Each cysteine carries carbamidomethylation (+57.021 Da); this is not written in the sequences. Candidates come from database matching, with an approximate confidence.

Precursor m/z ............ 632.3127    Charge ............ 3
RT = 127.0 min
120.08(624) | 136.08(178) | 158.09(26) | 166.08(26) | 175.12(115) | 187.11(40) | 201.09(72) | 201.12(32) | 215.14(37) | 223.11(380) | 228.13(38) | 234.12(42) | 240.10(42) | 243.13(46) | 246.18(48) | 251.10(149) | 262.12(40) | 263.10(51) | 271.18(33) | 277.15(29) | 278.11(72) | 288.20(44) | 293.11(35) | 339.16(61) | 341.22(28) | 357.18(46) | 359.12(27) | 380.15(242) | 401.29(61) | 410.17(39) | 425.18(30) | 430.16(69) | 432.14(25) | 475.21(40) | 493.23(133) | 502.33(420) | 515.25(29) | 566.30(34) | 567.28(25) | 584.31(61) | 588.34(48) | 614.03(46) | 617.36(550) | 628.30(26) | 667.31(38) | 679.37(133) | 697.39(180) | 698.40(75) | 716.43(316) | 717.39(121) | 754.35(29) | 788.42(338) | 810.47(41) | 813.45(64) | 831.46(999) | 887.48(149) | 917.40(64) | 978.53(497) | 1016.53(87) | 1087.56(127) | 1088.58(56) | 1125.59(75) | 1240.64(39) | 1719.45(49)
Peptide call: SYELYNFFDVDTIIR
P(correct): 99%
Mods: none
Chemical formula: C89H127N19O27
Calculated mass: 1893.9149 Da
Mass error: +0.7 ppm
Bond coverage: 12 of 14
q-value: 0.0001
Specificity: one end was not made by the enzyme
Fragment annotation: 175.12 is y1+ | 288.20 is y2+ | 401.29 is y3+ | 502.33 is y4+ | 617.36 is y5+ | 716.43 is y6+ | 831.46 is y7+ | 978.53 is y8+ | 1125.59 is y9+ | 251.10 is b2+ | 380.15 is b3+ | 493.23 is b4+ | 917.40 is b7+ | 158.09 is y1-NH3+ | 271.18 is y2-NH3+ | 813.45 is y7-H2O+ | 475.21 is b4-H2O+ | 223.11 is a2+ | 215.14 is internal-TI | 234.12 is internal-NF-CO | 243.13 is internal-EL | 262.12 is internal-NF | 263.10 is internal-FD | 277.15 is internal-LY | 278.11 is internal-YN | 293.11 is internal-YE | 410.17 is internal-FFD | 425.18 is internal-YNF | 120.08 is immonium F | 136.08 is immonium Y

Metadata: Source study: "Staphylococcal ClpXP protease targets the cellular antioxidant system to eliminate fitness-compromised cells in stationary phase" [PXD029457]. The sample comes from Staphylococcus aureus. Protein cleavage by trypsin. Source instrument: Orbitrap Fusion Lumos.